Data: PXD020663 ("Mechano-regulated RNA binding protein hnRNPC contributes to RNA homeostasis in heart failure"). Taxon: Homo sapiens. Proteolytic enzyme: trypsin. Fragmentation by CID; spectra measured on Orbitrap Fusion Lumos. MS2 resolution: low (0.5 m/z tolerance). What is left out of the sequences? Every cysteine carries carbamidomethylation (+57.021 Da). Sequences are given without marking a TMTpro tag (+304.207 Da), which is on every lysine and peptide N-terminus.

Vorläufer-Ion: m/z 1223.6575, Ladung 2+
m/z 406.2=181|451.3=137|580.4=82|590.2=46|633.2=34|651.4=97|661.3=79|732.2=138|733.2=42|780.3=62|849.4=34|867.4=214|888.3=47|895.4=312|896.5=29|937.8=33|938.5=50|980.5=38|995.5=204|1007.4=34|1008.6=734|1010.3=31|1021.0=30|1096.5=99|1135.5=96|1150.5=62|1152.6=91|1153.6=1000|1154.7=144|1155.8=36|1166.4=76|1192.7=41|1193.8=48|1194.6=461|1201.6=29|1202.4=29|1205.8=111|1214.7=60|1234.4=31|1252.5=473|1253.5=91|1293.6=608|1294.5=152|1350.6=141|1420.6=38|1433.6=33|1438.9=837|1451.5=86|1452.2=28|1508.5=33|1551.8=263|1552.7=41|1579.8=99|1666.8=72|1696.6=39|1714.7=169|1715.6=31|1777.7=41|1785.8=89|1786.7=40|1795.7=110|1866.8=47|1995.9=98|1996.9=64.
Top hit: TPSAAYLWVGTGASEAEK, firm, 99%
Modifications: only the fixed ones; Share of listed intensity explained: 89%; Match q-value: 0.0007; Source protein: Gelsolin (GSN, P06396); Species: Homo sapiens; Observed mass: 2445.300 Da
Ions assigned:
  406.2 b1
  451.3 y1
  580.4 y2
  590.2 b3
  651.4 y3
  661.3 b4
  732.2 b5
  733.2 b5 isotope
  780.3 y4
  849.4 y5-H2O
  867.4 y5
  895.4 b6
  896.5 b6 isotope
  938.5 y6
  980.5 a7
  995.5 y7
  1008.6 b7
  1021.0 y17^2
  1096.5 y8
  1135.5 y9-H2O
  1153.6 y9
  1154.7 y9 isotope
  1166.4 a8
  1194.6 b8
  1214.7 precursor-H2O^2
  1252.5 y10
  1253.5 y10 isotope
  1293.6 b9
  1294.5 b9 isotope
  1350.6 b10
  1420.6 y11-H2O
  1433.6 b11-H2O
  1438.9 y11
  1551.8 y12
  1552.7 y12 isotope
  1579.8 b13
  1666.8 b14
  1714.7 y13
  1715.6 y13 isotope
  1777.7 b15-H2O
  1785.8 y14
  1786.7 y14 isotope
  1866.8 b16
  1995.9 b17
  1996.9 b17 isotope